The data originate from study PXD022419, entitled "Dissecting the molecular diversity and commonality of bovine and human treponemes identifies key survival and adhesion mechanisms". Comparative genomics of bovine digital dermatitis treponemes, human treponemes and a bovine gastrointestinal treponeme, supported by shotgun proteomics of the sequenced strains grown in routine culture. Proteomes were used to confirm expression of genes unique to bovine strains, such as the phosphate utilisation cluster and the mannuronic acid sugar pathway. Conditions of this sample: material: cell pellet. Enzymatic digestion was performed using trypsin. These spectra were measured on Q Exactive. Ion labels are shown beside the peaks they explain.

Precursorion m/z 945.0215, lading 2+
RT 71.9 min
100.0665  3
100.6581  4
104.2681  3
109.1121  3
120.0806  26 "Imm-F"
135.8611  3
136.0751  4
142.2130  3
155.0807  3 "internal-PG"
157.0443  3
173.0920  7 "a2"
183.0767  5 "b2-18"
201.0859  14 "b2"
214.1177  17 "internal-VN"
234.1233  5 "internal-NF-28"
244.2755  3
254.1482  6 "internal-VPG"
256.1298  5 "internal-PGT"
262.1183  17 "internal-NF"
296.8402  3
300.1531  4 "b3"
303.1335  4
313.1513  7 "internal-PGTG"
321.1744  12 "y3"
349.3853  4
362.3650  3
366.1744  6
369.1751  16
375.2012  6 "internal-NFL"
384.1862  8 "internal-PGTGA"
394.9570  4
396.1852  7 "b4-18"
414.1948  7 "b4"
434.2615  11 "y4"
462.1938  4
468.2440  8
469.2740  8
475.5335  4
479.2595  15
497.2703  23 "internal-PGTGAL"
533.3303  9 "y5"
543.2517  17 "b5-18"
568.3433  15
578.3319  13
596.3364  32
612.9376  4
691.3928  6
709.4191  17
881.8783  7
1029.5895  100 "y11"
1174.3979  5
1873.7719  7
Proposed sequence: EAVNFLSVPGTGALVLSSK, 0.90
Mods: none
Cleavages seen: 7 of 18
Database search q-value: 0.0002
From protein: Extracellular solute-binding protein (HMPREF9195_01129, A0AA87NQK7)
Measured neutral mass: 1888.028 Da